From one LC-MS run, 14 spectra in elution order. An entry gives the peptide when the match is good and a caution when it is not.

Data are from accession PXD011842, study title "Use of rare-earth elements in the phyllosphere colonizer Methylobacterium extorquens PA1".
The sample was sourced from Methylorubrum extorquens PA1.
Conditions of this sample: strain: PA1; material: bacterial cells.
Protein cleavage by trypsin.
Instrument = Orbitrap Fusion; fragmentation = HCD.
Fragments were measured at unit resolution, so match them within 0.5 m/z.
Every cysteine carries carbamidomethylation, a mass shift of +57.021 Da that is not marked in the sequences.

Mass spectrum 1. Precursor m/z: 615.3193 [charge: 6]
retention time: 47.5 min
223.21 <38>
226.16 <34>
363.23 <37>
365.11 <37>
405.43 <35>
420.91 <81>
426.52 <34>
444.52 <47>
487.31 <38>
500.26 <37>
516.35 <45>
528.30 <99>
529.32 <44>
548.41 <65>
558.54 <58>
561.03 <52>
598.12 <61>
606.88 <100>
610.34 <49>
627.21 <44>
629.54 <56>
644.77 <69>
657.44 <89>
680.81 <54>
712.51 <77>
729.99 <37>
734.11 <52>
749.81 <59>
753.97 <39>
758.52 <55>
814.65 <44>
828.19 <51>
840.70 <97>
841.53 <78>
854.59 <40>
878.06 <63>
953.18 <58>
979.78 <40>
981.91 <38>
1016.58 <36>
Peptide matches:
#1 HINYEPSTLAEGLREAPKPAKDYHQPVQ[Deamidated]GNLGR - 15%
#2 HINYEPSTLAEGLREAPKPAKDYHQPVQGNLGR selected as M+1 - 10%
#3 HINYEPSTLAEGLREAPKPAKDYHQPVQGN[Deamidated]LGR - 10%
Labelled peaks (first sequence): a(2) 223.21 | y(5) 516.35 | b(4) 528.30 | b(4) M+1 529.32 | b(5) 657.44

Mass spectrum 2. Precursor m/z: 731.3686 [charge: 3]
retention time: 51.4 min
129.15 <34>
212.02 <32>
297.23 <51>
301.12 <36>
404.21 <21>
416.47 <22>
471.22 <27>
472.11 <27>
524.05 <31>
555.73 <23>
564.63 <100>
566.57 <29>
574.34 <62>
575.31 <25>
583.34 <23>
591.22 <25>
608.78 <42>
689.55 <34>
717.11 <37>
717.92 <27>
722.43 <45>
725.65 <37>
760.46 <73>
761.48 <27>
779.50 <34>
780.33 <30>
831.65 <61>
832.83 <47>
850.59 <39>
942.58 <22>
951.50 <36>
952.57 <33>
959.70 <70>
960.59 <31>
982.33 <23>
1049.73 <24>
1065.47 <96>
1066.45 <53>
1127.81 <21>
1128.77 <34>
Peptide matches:
#1 [Carbamyl]-YREVMGATNPAQAADGTIRK - 55%
Labelled peaks: y(1)-H2O 129.15 | y(3) 416.47 | y(14)^3+ 472.11 | y(11)-H2O^2+ or y(11)-NH3^2+ 555.73 | y(11)^2+ 564.63 | y(5) 574.34 | y(5) M+1 575.31 | b(4) 591.22 | y(6) 689.55 | b(13)^2+ 717.11 | b(5) 722.43 | parent-H2O^3+ 725.65 | y(7) 760.46 | b(6) 779.50 | y(8) 831.65 | b(7) 850.59 | y(9)-NH3 942.58 | b(8) 951.50 | y(9) 959.70 | y(9) M+1 960.59 | b(9) 1065.47 | b(9) M+1 1066.45 | y(11) 1127.81

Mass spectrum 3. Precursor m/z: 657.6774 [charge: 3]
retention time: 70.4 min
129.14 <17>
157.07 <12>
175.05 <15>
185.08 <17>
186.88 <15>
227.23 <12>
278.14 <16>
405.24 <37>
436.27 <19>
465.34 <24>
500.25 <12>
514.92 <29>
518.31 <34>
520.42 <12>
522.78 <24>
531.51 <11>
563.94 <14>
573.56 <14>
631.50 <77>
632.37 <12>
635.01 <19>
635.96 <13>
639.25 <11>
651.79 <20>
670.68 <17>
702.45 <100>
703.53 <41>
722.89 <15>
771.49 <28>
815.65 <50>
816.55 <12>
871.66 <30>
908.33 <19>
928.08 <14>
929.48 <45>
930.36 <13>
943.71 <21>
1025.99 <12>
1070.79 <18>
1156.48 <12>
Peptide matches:
#1 [Carbamyl]-GNKDTGSPEVQIAILTER - 60%
Labelled peaks: y(1) 175.05 | y(3) 405.24 | b(9)^2+ 465.34 | b(10)^2+ 514.92 | y(4) 518.31 | y(5) 631.50 | y(5) M+1 632.37 | y(11)^2+ 635.01 | parent-H2O^3+ 651.79 | y(6) 702.45 | y(6) M+1 703.53 | y(7) 815.65 | y(7) M+1 816.55 | b(9) 929.48 | b(9) M+1 930.36 | y(8) 943.71 | b(11) 1156.48

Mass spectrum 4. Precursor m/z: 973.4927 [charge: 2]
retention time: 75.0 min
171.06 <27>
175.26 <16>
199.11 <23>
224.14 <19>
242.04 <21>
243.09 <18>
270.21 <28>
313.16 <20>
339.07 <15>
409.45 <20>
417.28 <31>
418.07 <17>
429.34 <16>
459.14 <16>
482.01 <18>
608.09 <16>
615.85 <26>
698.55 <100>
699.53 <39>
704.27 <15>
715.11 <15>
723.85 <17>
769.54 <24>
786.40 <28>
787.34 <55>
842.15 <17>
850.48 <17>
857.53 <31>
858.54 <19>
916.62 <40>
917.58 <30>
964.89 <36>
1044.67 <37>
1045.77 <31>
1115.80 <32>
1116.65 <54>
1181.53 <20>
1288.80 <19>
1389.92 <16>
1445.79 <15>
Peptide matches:
#1 VVAACGN[Deamidated]GTAGAFAPALLER - 40%
Labelled peaks: y(1) 175.26 | b(2) 199.11 | b(3) 270.21 | y(3) 417.28 | y(6) 698.55 | y(6) M+1 699.53 | y(7) 769.54 | y(8) 916.62 | y(8) M+1 917.58 | parent-H2O^2+ 964.89 | y(10) 1044.67 | y(10) M+1 1045.77 | y(11) 1115.80 | y(15) 1445.79

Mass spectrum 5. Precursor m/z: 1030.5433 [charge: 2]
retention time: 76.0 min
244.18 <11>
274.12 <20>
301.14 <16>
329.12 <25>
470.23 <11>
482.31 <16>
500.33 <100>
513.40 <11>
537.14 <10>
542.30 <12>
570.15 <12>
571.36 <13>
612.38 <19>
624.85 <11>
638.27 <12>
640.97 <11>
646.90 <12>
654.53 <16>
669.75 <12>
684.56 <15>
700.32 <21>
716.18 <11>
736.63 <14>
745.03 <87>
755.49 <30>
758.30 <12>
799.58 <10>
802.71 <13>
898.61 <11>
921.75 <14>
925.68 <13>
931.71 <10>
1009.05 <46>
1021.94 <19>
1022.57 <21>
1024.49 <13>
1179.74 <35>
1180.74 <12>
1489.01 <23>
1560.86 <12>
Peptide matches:
#1 [Carbamyl]-GDIQDPVLGSHVVTVPEVR - 85%
Chemical formula: C89H146N26O30 | Explained intensity: 52% | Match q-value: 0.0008 | Residues whose order the peaks leave open: G1-I3, P6-V7, G9-H11, T14-V15, P16-E17, V18-R19
Labelled peaks: y(2) 274.12 | a(3) 301.14 | b(3) 329.12 | y(4)-H2O 482.31 | y(4) 500.33 | y(12)^2+ 646.90 | y(6) 700.32 | y(14)^2+ 745.03 | y(7) 799.58 | y(15)^2+ 802.71 | y(8) 898.61 | y(11) 1179.74 | y(11) M+1 1180.74 | y(14) 1489.01 | b(15) 1560.86

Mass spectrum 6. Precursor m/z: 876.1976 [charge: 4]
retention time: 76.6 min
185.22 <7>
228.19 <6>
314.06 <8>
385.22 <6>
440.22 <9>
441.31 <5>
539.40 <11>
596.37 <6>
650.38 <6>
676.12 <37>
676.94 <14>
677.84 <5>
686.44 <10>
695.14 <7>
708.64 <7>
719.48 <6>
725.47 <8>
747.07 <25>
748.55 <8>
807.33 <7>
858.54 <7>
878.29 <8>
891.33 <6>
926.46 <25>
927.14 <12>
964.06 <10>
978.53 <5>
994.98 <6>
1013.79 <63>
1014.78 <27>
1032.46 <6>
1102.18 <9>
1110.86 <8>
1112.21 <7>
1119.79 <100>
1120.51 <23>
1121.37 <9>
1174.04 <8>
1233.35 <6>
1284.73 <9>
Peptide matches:
#1 LAEALNLPLTQVPDPFGTHDSFGAHNNAELRR selected as M+1 - 85%
Chemical formula: C154H238N46O48 | Explained intensity: 64% | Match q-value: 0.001 | Residues whose order the peaks leave open: L1-A2, E3-A4, L5-N6, P8-T10, Q11-V12, P13-D14, P15-F16, G17-D20, F22-R32
Labelled peaks: b(2) 185.22 | b(4) 385.22 | y(18)^3+ 676.12 | y(12)^2+ 686.44 | b(7) 725.47 | y(20)^3+ 747.07 | y(16)^2+ 891.33 | y(25)^3+ 926.46 | y(26)^3+ 964.06 | y(18)^2+ 1013.79 | y(20)^2+ 1119.79 | y(10)-NH3 1120.51 | y(10)-NH3 M+1 1121.37 | b(22)-H2O^2+ or b(22)-NH3^2+ 1174.04 | y(22)^2+ 1233.35 | y(11) 1284.73

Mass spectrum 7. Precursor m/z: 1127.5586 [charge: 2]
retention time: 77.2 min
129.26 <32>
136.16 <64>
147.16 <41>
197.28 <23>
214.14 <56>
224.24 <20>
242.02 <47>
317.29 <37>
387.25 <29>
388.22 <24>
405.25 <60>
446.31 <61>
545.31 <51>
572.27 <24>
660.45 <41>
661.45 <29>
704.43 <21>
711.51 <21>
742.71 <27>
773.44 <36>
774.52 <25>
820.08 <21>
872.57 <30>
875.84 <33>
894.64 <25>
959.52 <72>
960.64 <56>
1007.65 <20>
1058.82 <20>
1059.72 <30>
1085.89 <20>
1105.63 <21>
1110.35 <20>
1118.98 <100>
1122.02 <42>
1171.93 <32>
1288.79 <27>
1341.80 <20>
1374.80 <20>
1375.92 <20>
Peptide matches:
#1 QLYTTN[Deamidated]GTSNDVSVIDVEGLK - 50%
#2 QLYTTNGTSN[Deamidated]DVSVIDVEGLK - 45%
Labelled peaks (first sequence): immonium Y 136.16 | y(1) 147.16 | a(2) 214.14 | b(2)-H2O 224.24 | y(3) 317.29 | b(3)-H2O 387.25 | b(3) 405.25 | y(4) 446.31 | y(5) 545.31 | y(6) 660.45 | b(6)-H2O 704.43 | y(7) 773.44 | y(8) 872.57 | y(9) 959.52 | y(9) M+1 960.64 | y(10) 1058.82 | parent-H2O^2+ 1118.98 | y(13) 1374.80 | y(13) M+1 1375.92

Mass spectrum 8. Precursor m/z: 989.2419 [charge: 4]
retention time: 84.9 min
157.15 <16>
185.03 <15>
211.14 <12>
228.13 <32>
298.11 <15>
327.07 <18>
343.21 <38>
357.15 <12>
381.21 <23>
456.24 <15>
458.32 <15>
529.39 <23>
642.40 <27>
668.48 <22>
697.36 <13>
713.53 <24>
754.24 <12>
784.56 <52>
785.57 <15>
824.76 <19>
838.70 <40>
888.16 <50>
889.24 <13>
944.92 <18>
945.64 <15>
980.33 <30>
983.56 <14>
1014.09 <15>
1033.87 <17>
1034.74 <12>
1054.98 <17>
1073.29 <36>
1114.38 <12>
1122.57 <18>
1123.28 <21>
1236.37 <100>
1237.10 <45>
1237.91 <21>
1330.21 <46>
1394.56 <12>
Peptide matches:
#1 ALAEANAAVWYTVGTHPHGAAEEPDVPAETIAALADAPR selected as M+1 - 70%
#2 ALAEAN[Deamidated]AAVWYTVGTHPHGAAEEPDVPAETIAALADAPR - 15%
Labelled peaks (first sequence): y(1)-H2O or a(2) 157.15 | a(3) 228.13 | y(3) 343.21 | b(5) 456.24 | y(4) 458.32 | y(5) 529.39 | y(6) 642.40 | b(21)^3+ 697.36 | y(7) 713.53 | y(8) 784.56 | y(8) M+1 785.57 | b(18)^2+ 945.64

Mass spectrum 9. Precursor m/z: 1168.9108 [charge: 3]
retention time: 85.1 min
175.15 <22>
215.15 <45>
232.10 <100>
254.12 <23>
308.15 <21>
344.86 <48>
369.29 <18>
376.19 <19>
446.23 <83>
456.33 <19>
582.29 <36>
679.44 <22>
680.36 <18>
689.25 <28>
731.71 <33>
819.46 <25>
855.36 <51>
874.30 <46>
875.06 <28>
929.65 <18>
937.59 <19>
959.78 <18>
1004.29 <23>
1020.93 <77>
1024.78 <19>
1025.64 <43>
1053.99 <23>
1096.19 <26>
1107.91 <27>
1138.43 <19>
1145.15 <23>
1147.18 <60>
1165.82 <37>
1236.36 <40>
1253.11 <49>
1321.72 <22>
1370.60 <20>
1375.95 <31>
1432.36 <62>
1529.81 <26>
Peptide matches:
#1 ACITPVSAAEGQ[Deamidated]EITTIEGLSPDGNHPVQVAWR - 30%
#2 ACITPVSAAEGQEITTIEGLSPDGNHPVQVAWR selected as M+1 - 20%
#3 ACITPVSAAEGQEITTIEGLSPDGN[Deamidated]HPVQVAWR - 15%
Labelled peaks (first sequence): y(1) 175.15 | b(2) 232.10 | b(4) 446.23 | y(10)^2+ or y(16)-H2O^3+ 582.29 | y(7) 855.36 | y(29)^3+ 1020.93 | y(23)^2+ 1253.11 | y(12) 1375.95 | y(27)^2+ 1432.36 | b(15) 1529.81

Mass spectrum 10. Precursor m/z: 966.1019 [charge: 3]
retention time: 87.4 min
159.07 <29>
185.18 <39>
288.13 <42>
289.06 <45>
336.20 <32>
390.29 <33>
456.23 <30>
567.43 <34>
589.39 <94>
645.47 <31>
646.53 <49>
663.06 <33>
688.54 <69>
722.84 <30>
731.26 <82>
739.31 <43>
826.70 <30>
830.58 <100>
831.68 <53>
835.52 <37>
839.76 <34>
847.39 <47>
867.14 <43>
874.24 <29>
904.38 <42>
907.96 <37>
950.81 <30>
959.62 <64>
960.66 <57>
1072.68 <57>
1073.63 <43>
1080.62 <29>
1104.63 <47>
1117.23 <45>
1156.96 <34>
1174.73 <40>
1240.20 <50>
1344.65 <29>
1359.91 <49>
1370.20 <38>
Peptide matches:
#1 TGAGMMDCKGALNETN[Deamidated]GDLEAAVDWLR - 75%
#2 TGAGMMDCKGALN[Deamidated]ETNGDLEAAVDWLR - 10%
Labelled peaks (first sequence): y(4) 589.39 | y(5) 688.54 | y(13)-NH3^2+ 722.84 | y(13)^2+ 731.26 | b(16)^2+ 826.70 | y(7) 830.58 | y(7) M+1 831.68 | y(8) 959.62 | y(9) 1072.68 | y(9) M+1 1073.63 | b(11) 1080.62 | y(20)^2+ 1117.23 | y(21)^2+ 1174.73 | y(22)^2+ 1240.20 | y(12) 1359.91

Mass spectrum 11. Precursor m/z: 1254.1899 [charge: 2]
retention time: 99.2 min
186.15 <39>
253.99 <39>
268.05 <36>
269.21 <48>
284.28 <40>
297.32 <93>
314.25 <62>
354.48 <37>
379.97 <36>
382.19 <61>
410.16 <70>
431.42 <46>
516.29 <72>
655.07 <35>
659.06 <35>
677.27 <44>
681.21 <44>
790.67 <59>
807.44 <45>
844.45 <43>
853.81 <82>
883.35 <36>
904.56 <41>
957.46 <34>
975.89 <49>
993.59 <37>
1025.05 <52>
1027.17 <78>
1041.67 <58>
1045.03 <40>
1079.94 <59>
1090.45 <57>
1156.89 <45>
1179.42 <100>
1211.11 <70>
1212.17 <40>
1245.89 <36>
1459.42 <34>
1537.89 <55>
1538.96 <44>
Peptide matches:
#1 QGQIPAVIYGGN[Deamidated]QAPQAIAIDLIR - 20%
#2 QGQIPAVIYGGNQ[Deamidated]APQAIAIDLIR - 5%
Labelled peaks (first sequence): b(2) 186.15 | b(3) 314.25 | b(4)-NH3 410.16 | y(4) 516.29 | y(12)^2+ 655.07 | b(7)-NH3 677.27 | b(8) 807.44 | y(15) 1537.89 | y(15) M+1 1538.96

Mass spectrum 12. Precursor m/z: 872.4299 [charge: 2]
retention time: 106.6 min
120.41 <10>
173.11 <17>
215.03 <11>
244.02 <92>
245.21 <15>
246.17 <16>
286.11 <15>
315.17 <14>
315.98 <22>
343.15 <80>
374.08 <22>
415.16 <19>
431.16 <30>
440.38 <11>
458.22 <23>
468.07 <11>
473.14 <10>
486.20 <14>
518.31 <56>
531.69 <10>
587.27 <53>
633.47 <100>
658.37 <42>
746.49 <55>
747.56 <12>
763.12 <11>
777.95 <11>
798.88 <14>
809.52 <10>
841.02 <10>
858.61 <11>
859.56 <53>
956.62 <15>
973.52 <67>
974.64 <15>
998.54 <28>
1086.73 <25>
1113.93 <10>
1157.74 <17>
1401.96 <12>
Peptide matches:
#1 [Carbamyl]-EAVDEALNLLDSGQAR - 90%
Chemical formula: C71H118N22O29 | Explained intensity: 80% | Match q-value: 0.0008 | Residues whose order the peaks leave open: A15-R16
Labelled peaks: b(1) 173.11 | b(2) 244.02 | y(2) 246.17 | a(3) 315.17 | b(3) 343.15 | y(3) 374.08 | y(4) 431.16 | b(4)-H2O 440.38 | b(4) 458.22 | y(5) 518.31 | b(5) 587.27 | y(6) 633.47 | b(6) 658.37 | y(7) 746.49 | y(7) M+1 747.56 | y(8) 859.56 | y(9)-NH3 956.62 | y(9) 973.52 | y(9) M+1 974.64 | b(9) 998.54 | y(10) 1086.73 | y(11) 1157.74 | y(13) 1401.96

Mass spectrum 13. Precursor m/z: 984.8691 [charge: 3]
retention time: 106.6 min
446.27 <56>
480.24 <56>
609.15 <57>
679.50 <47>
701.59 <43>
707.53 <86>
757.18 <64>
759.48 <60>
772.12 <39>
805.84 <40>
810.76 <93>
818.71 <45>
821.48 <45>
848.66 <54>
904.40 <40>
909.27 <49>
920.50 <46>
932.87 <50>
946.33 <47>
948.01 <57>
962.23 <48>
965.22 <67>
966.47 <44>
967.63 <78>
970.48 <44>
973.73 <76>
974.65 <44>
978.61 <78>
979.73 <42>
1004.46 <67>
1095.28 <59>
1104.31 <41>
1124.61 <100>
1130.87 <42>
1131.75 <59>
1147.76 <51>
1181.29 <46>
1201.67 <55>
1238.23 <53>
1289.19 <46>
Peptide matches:
#1 N[Deamidated]NIHIIDLAQTVPALHAALQAVSDTVAR - 55%
#2 NN[Deamidated]IHIIDLAQTVPALHAALQAVSDTVAR - 25%
Labelled peaks (first sequence): y(4) 446.27 | b(4) 480.24 | y(16)^2+ 810.76 | b(7) 821.48 | y(9) 946.33 | b(18)^2+ 948.01 | b(19)^2+ 1004.46 | y(22)^2+ 1124.61 | y(11) 1130.87 | y(12) 1201.67

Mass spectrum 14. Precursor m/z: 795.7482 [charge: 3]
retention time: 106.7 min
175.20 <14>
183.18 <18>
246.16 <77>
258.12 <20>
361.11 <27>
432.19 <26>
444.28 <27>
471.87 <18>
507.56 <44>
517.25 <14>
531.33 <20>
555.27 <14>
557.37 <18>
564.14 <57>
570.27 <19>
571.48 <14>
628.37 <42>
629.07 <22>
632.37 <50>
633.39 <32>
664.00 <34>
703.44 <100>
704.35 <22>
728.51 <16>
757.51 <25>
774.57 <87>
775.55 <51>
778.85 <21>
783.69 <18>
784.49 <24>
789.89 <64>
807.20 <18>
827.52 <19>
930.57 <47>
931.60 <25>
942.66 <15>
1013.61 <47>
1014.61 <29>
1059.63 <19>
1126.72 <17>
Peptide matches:
#1 [Carbamyl]-LSEALKAADALEAEGVAATVADAR - 35%
Labelled peaks: y(1) 175.20 | y(2) 246.16 | y(3) 361.11 | y(4) 432.19 | b(4) 444.28 | b(9)^2+ 471.87 | b(10)^2+ 507.56 | y(5) 531.33 | b(5) 557.37 | b(11)^2+ 564.14 | b(12)^2+ 628.37 | y(6) 632.37 | b(13)^2+ 664.00 | y(7) 703.44 | y(7) M+1 704.35 | b(14)^2+ or a(7) 728.51 | y(8) 774.57 | y(8) M+1 775.55 | parent-H2O^3+ 789.89 | b(8) 827.52 | y(10) 930.57 | y(10) M+1 931.60 | b(9) 942.66 | b(10) 1013.61 | b(10) M+1 1014.61 | y(11) 1059.63 | b(11) 1126.72